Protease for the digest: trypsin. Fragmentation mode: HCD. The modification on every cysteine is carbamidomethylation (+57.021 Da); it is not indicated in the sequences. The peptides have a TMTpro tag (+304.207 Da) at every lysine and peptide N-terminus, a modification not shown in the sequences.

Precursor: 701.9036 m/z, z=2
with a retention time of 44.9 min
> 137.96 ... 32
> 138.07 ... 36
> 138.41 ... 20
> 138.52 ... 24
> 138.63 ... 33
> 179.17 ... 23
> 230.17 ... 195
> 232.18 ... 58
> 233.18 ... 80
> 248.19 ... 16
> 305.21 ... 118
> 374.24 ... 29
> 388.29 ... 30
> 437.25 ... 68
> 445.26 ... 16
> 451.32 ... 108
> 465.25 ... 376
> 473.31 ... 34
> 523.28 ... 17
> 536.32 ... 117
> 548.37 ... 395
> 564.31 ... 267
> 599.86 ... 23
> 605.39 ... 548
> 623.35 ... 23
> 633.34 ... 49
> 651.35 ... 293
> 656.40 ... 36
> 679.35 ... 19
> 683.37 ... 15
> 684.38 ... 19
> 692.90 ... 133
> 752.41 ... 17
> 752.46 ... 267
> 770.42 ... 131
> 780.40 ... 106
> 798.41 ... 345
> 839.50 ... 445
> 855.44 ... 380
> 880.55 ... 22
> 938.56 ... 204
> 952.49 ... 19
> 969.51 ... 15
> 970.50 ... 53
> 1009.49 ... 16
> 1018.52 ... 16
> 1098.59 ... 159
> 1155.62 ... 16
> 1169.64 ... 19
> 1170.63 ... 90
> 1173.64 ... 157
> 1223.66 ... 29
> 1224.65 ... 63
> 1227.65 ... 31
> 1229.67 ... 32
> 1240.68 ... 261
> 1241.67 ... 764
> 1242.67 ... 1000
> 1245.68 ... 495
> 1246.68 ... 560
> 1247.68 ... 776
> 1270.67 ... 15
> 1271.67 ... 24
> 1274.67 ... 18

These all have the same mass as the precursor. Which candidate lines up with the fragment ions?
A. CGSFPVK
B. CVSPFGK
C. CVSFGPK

C: CVSFGPK. The matched b and y ions number 4 for A, 8 for B and 12 for C.

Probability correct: 99%
Peak labels: y3 (605.39) | y5 (839.50) | y2 (548.37) | b5 (855.44) | b1 (465.25) | b4 (798.41) | b3 (651.35) | b2 (564.31) | y4 (752.46) | y6 (938.56) | prec-H2O++ (692.90) | a4 (770.42) | intact tag (305.21) | a2 (536.32) | y1 (451.32) | b4-H2O (780.40) | a1 (437.25) | b3-H2O (633.34) | a3 (623.35) | b6 (952.49)